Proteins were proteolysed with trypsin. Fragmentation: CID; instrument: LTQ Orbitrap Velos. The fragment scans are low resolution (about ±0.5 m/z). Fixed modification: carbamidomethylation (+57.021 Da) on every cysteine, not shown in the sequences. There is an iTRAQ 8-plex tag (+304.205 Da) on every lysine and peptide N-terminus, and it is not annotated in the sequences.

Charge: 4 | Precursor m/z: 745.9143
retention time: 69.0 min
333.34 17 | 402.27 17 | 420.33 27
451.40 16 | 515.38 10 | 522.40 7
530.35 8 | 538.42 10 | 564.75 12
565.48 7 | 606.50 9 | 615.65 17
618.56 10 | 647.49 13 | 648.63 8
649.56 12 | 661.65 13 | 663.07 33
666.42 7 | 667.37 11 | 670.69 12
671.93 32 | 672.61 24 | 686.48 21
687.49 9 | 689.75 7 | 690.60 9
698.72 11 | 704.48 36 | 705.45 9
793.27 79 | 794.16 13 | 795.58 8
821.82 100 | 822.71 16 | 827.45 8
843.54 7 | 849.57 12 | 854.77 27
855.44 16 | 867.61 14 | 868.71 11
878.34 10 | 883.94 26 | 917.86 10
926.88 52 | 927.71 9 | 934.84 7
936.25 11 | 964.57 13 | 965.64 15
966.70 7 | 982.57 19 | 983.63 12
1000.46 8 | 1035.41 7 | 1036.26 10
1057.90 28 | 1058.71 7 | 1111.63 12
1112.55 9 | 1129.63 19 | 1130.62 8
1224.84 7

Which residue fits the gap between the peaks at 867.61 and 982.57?
Observed difference: 114.96. Matching residue: aspartate (D). Residue mass: 115.03.

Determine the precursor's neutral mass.
Applying (m/z − 1.00728) × 4 yields 2979.628 Da.

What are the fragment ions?
333.34 = y3 +GTR, 420.33 = y4 +S, 647.49 = y6 +NI, 704.48 = y7 +G, 867.61 = y8 +Y, 982.57 = y9 +D, 1129.63 = y10 +F, 670.69 = y12^2 +PI, 615.65 = b8^2, 671.93 = b9^2 +L, 793.27 = b11^2 +LE, 821.82 = b12^2 +G, 926.88 = b14^2 +PI, 1000.46 = b15^2 +F, 1057.90 = b16^2 +D, 402.27 = y4-H2O, 686.48 = y7-H2O, 849.57 = y8-H2O, 964.57 = y9-H2O, 1111.63 = y10-H2O, 687.49 = y7-H2O+i, 705.45 = y7+i, 983.63 = y9+i, 1130.62 = y10+i

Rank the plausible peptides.
INRIDIVTLLEGPIFDYGNISGTR
Estimated confidence: 0.99
Also possible: n/a

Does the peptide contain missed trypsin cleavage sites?
The missed-cleavage count is 1, with no cut after R3.

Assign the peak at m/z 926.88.
What appears at m/z 926.88 is b14^2, namely the first 14 residues (INRIDIVTLLEGPI), charge 2+.